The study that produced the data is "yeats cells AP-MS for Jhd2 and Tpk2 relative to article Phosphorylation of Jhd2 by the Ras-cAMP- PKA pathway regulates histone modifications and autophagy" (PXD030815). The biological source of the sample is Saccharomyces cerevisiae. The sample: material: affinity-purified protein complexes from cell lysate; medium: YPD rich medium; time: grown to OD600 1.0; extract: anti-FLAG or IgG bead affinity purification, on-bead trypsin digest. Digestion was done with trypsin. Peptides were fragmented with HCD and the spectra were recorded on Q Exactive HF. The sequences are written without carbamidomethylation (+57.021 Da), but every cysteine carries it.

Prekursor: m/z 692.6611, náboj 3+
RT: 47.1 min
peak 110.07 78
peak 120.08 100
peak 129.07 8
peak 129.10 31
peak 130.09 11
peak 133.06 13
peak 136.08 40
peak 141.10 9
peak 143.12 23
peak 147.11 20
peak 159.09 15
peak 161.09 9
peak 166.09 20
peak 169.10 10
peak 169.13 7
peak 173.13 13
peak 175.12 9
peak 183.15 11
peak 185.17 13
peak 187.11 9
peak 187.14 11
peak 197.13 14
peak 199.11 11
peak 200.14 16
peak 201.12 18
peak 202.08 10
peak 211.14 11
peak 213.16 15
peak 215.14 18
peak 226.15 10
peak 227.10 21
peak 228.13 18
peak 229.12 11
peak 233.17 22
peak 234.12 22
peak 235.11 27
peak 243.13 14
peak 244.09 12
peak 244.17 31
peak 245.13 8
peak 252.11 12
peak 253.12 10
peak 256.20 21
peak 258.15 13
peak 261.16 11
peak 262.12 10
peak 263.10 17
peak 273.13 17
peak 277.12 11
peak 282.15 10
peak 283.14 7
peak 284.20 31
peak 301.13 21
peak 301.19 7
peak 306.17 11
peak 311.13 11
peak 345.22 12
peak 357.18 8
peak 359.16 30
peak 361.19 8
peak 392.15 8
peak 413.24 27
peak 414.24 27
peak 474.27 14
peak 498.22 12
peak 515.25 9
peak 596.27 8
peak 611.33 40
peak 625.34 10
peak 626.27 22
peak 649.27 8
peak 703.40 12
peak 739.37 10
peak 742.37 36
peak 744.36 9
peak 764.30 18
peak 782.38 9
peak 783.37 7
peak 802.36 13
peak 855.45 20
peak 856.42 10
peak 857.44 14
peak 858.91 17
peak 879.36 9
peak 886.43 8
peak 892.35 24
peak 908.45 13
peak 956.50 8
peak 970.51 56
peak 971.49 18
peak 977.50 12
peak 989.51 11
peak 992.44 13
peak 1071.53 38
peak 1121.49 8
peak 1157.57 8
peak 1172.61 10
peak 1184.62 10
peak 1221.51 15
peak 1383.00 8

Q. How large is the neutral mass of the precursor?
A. 2074.961 Da, calculated as (m/z − 1.00728) × 3.

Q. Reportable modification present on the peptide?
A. None to report.

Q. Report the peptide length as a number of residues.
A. The peptide has 17 residues.

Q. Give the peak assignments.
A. immonium H at 110.07, immonium F at 120.08, immonium Y at 136.08, y1 at 175.12, a2 at 273.13, b2 at 301.13, y5^2 at 306.17, y3 at 345.22, internal DQL at 357.18, y4 at 474.27, y5 at 611.33, b5 at 649.27, y6 at 742.37, b6 at 764.30, y7 at 855.45, b7 at 892.35, y9 at 1071.53, y10 at 1184.62, b10 at 1221.51

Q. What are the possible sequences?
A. HYNSFDQLTDIMHEIGR
Est. probability: 0.99

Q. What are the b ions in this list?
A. b2, b5, b6, b7 and b10.

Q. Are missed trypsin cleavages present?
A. No site was missed.